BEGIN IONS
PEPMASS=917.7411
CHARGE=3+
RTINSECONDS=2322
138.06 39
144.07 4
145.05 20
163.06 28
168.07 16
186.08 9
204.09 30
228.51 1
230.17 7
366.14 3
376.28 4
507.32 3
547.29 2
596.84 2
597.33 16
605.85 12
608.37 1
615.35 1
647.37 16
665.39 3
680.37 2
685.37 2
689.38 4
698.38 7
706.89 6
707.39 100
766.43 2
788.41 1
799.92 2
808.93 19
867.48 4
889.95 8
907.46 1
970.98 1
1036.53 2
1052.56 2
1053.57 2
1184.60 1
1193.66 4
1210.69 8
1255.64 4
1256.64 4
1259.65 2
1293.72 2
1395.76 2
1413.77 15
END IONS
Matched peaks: Y1^2+ = 707.39; ox HexNAc fragment = 138.06; ox HexNAc = 204.09; Y2^2+ = 808.93; ox HexNAc-2H2O = 168.07; Y1 = 1413.77; Y0^2+ = 605.85; ox HexNAc-H2O = 186.08; Y0 = 1210.69; Y3^2+ = 889.95; tag ion = 230.17; ox HexNAc fragment = 144.07; y1 = 376.28; y6 = 867.48; y2 = 507.32; y4 = 665.39; ox HexHexNAc = 366.14; y5 = 766.43; y3 = 608.37; Y4^2+ = 970.98
Match: (tmt)-N(HexNAc2Hex7)TTGTMK(tmt), probability 90%
Modified residues: a TMT 6/10/11-plex tag on the N-terminus, an N-glycan of composition HexNAc2Hex7 on N1 and a TMT 6/10/11-plex tag on K7; Chemical formula: C103[13C]8H189N13[15N]2O61S; Share of listed intensity explained: 68%; Source protein: Probable circularly permuted 1,3-beta-glucanase YJL171C (TOH1, P46992); Species: Saccharomyces cerevisiae; Order not shown by the fragments: none

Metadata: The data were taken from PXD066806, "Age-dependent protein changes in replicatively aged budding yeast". The material is from Saccharomyces cerevisiae. The study asks which nuclear proteins change in abundance in the earliest stages of replicative aging in budding yeast. Nuclei from young daughter cells (about 0-2 generations) and moderately aged mother cells (about 6-7 generations) from mini-chemostat aging devices were compared by TMT proteomics, with 5 biological replicates per group multiplexed together. Conditions of this sample: strain: BY4743 (diploid); material: isolated nuclei. Digestion protease: trypsin. These spectra were measured on Q Exactive.